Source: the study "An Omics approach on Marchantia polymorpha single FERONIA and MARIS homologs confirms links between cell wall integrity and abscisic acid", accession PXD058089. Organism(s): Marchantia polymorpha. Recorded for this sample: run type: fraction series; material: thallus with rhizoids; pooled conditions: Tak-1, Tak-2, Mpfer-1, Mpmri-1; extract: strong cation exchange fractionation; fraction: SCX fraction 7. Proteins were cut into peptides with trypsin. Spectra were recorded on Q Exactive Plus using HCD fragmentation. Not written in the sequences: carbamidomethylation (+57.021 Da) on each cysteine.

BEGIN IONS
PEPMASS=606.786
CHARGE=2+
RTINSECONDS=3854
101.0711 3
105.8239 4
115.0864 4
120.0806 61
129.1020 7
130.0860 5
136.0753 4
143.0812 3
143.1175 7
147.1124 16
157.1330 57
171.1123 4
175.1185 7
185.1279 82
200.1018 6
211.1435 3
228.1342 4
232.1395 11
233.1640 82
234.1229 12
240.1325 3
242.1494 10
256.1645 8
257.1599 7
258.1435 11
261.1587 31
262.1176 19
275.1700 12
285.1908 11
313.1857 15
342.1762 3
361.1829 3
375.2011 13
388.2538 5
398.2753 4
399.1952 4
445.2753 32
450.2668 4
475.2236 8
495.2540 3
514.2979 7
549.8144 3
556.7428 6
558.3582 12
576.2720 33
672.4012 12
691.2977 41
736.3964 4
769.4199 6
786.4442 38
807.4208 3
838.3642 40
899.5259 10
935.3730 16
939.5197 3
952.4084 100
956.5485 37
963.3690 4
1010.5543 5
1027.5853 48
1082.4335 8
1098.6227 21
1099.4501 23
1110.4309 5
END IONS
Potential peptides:
#1 IFNFDTNEGR (confidence 99%)
Modified residues: none
Formula: C53H77N15O18
Monoisotopic mass: 1211.5571 Da
Backbone bonds with an ion: 8 of 9
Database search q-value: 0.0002
Neutral mass: 1211.557 Da
Assignments: 120.0806 (Imm-F) | 175.1185 (y1) | 232.1395 (y2) | 233.1640 (a2) | 234.1229 (internal-FN-CO) | 261.1587 (b2) | 262.1176 (internal-FN) | 361.1829 (y3) | 375.2011 (b3) | 475.2236 (y4) | 576.2720 (y5) | 691.2977 (y6) | 838.3642 (y7) | 935.3730 (y8-NH3) | 952.4084 (y8)
Further peaks fit a co-eluting peptide: IAAGLNNLGIQK (2+, m/z 606.36): 147.1124 (y1) | 185.1279 (b2) | 256.1645 (b3) | 275.1700 (y2) | 313.1857 (b4) | 388.2538 (y3) | 445.2753 (y4) | 558.3582 (y5) | 672.4012 (y6) | 786.4442 (y7) | 899.5259 (y8) | 956.5485 (y9) | 1027.5853 (y10) | 1098.6227 (y11)